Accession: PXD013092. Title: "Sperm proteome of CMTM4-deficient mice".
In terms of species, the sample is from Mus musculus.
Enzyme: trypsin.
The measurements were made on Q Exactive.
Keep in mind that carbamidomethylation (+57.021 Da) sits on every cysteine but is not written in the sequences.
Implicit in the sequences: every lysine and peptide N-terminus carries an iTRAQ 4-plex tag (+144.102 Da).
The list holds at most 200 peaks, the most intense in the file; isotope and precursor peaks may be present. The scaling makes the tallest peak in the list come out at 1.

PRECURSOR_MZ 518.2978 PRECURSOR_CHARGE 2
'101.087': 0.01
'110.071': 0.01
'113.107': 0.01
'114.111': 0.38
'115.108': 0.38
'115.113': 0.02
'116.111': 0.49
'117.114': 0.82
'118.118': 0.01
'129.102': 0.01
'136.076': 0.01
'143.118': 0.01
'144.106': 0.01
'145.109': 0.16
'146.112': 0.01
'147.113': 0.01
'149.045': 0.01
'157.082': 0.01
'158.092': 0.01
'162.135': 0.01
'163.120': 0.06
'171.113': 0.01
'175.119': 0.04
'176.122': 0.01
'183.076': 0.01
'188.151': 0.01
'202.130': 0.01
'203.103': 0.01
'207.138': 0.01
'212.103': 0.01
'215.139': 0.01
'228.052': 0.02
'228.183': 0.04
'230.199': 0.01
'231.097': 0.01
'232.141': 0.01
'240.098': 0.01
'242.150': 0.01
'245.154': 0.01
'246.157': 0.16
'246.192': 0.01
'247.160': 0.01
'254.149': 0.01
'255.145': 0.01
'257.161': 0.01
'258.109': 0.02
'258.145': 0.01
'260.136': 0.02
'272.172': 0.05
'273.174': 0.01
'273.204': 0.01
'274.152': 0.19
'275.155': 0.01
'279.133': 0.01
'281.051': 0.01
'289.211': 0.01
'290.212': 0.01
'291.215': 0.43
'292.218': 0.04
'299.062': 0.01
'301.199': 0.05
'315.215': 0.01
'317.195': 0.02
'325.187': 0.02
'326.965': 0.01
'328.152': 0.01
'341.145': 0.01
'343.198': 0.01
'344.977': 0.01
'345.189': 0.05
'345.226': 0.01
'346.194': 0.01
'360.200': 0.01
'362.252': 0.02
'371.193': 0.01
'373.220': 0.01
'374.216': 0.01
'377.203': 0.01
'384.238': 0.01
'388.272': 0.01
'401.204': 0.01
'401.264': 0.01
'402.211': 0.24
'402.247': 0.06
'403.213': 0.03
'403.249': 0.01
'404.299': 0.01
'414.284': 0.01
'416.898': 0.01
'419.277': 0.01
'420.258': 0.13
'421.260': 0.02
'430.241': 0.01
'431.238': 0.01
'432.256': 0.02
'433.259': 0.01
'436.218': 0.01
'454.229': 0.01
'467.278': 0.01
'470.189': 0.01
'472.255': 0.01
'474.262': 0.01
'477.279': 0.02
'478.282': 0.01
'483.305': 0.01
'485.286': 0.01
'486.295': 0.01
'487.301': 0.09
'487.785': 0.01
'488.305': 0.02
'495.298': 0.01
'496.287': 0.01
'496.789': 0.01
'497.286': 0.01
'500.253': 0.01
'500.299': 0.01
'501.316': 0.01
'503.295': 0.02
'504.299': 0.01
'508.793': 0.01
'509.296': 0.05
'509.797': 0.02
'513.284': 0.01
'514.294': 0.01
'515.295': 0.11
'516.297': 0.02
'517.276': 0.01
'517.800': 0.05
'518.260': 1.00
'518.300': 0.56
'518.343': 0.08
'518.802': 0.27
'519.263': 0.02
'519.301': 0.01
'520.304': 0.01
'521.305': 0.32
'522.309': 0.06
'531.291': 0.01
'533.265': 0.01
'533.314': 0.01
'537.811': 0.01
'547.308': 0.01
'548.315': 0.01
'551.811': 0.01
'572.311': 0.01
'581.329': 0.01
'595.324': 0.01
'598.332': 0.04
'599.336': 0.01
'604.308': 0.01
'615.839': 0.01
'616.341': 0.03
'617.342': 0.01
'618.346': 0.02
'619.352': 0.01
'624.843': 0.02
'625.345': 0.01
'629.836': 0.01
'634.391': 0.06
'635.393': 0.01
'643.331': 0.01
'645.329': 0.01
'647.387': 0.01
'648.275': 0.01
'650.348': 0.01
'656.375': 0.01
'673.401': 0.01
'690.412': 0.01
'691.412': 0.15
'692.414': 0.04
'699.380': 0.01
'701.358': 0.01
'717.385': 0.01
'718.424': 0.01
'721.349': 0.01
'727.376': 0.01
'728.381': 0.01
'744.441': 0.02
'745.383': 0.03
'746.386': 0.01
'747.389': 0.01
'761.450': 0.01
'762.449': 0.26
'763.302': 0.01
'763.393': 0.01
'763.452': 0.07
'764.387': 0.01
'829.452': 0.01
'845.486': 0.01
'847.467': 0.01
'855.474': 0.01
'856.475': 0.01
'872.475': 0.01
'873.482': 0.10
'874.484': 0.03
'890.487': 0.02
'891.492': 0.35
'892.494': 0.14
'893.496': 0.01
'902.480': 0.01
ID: EAGITEK
Reliability: 0.99
Modified residues: only the fixed ones; Elemental formula: C39[13C]6H78N10[15N]2O15; Theoretical neutral mass: 1034.5852 Da; Precursor error: -4.0 ppm; Share of listed intensity explained: 68%; Bonds covered: 6 of 6; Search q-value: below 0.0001; From protein: Triosephosphate isomerase (Tpi1, P17751); Protein positions: 136-142; Organism: Mus musculus; Residues the ladder does not order: none
Peak annotations: [(114.111, "reporter ion"), (115.108, "reporter ion"), (115.113, "reporter ion"), (116.111, "reporter ion"), (117.114, "reporter ion"), (118.118, "reporter ion 13C"), (143.118, "int GI-28"), (145.109, "tag ion"), (146.112, "tag ion 13C"), (171.113, "int GI"), (203.103, "int TE-28"), (215.139, "int IT"), (231.097, "int TE"), (242.150, "int AGI"), (246.157, "a1"), (247.160, "a1 13C"), (273.204, "y1-18"), (274.152, "b1"), (275.155, "b1 13C"), (291.215, "y1"), (292.218, "y1 13C"), (317.195, "a2"), (343.198, "int AGIT"), (345.189, "b2"), (346.194, "b2 13C"), (374.216, "a3"), (401.204, "int GITE"), (402.211, "b3"), (402.247, "y2-18"), (403.213, "b3 13C"), (403.249, "y2-18 13C"), (420.258, "y2"), (421.260, "y2 13C"), (487.301, "a4"), (488.305, "a4 13C"), (503.295, "y3-18"), (504.299, "y3-18 13C"), (509.296, "prec-18(2+)"), (509.797, "prec-18(2+) 13C"), (515.295, "b4"), (516.297, "b4 13C"), (518.300, "prec(2+)"), (518.802, "prec(2+) 13C"), (519.301, "prec(2+) 13C2"), (521.305, "y3"), (522.309, "y3 13C"), (598.332, "b5-18"), (599.336, "b5-18 13C"), (616.341, "b5"), (617.342, "b5 13C"), (634.391, "y4"), (635.393, "y4 13C"), (673.401, "y5-18"), (691.412, "y5"), (692.414, "y5 13C"), (727.376, "b6-18"), (728.381, "b6-18 13C"), (744.441, "y6-18"), (745.383, "b6"), (746.386, "b6 13C"), (747.389, "b6 13C2"), (762.449, "y6"), (763.452, "y6 13C")]